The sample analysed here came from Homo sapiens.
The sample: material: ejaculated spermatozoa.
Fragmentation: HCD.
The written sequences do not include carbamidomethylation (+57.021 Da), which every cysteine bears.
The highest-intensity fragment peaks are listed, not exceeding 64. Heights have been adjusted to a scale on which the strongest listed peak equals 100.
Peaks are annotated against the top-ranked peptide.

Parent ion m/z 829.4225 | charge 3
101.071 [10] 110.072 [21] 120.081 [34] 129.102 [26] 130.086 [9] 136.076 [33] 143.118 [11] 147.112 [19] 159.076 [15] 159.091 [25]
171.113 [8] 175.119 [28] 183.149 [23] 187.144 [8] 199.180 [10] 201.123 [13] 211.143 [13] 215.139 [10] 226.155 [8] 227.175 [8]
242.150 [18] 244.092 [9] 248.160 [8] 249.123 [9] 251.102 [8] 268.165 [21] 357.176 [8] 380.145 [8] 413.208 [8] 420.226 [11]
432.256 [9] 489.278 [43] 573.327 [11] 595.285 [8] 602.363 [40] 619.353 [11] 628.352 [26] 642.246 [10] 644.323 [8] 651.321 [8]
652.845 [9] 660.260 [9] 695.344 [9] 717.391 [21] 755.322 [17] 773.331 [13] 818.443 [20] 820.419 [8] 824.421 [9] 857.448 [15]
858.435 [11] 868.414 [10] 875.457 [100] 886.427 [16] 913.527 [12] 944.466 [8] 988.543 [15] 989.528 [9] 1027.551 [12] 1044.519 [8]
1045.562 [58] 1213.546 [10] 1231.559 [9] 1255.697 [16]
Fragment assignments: y(1) +R at 175.119, y(4) +GSI at 432.256, y(5) +G at 489.278, y(6) +I at 602.363, y(7) +D at 717.391, y(8) +T at 818.443, y(9) +G at 875.457, y(10) +L at 988.543, y(11) +G at 1045.562, y(13) +PL at 1255.697, y(13)²⁺ at 628.352, b(9) at 660.260, b(11) +LI at 886.427, b(16) at 1231.559, y(9)-NH3 at 858.435, y(11)-H2O at 1027.551, y(13)-H2O²⁺ at 619.353, b(9)-H2O at 642.246, b(10)-H2O at 755.322, b(11)-H2O at 868.414, b(16)-H2O at 1213.546, internal IG-CO at 143.118, internal GT at 159.076, internal IG at 171.113, internal PL-CO at 183.149, internal LI-CO at 199.180, internal SI at 201.123, internal PL at 211.143, internal LI at 227.175, internal GAL at 242.150, internal GGE at 244.092, internal PLG at 268.165
Plausible peptides: {"GGSSGGEGALIGSGGSPLGLGTDIGGSIR": "90%"}
Formula: C102H172N32O40
Calculated monoisotopic mass: 2485.2409 Da
Mass error: +1.9 ppm
Explained intensity: 62%
Bond coverage: 12 of 28
Species: Homo sapiens